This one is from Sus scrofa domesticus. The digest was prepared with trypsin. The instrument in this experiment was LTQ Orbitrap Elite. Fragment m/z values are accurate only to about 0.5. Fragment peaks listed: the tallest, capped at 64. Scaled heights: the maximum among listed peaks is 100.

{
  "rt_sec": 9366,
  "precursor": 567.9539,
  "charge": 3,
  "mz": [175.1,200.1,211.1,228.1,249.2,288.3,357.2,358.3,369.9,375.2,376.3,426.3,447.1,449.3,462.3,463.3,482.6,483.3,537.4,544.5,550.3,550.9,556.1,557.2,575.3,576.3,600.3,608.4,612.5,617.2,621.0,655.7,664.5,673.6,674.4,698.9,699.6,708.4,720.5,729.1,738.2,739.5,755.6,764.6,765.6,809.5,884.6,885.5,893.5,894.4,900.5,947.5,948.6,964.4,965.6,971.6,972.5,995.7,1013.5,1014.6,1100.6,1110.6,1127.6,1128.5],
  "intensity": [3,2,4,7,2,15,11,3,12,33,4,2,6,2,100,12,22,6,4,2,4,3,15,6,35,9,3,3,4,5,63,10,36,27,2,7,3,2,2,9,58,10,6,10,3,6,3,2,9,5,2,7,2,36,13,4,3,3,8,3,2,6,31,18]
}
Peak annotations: 175.1 (y1 +R); 288.3 (y2 +L); 375.2 (y3 +S); 462.3 (y4 +S); 575.3 (y5 +I); 369.9 (y6++ +Y); 809.5 (y7 +A); 673.6 (y11++); 738.2 (y12++ +E); 228.1 (b2 +NL); 357.2 (b3 +E); 893.5 (b7); 964.4 (b8 +A); 482.6 (b8++); 1127.6 (b9 +Y); 621.0 (b10++ +I); 664.5 (b11++ +S); 764.6 (b13++ +SL); 720.5 (y6-H2O); 729.1 (y12-H2O++); 211.1 (b2-NH3); 600.3 (b5-NH3); 947.5 (b8-NH3); 698.9 (b12-H2O++); 200.1 (a2); 426.3 (a4); 376.3 (y3 isotope); 463.3 (y4 isotope); 576.3 (y5 isotope); 894.4 (b7 isotope); 948.6 (b8-NH3 isotope); 965.6 (b8 isotope); 1128.5 (b9 isotope)
Rank 1: NLEPYFEAYISSLR
Match probability: 0.99
Also possible: none in contention
PTMs: none
Elemental formula: C79H116N18O24
Calculated monoisotopic mass: 1700.8410 Da
Explained intensity: 82%
Observed mass: 1700.840 Da
Stretches of unproven order: N1-L2, P4-E7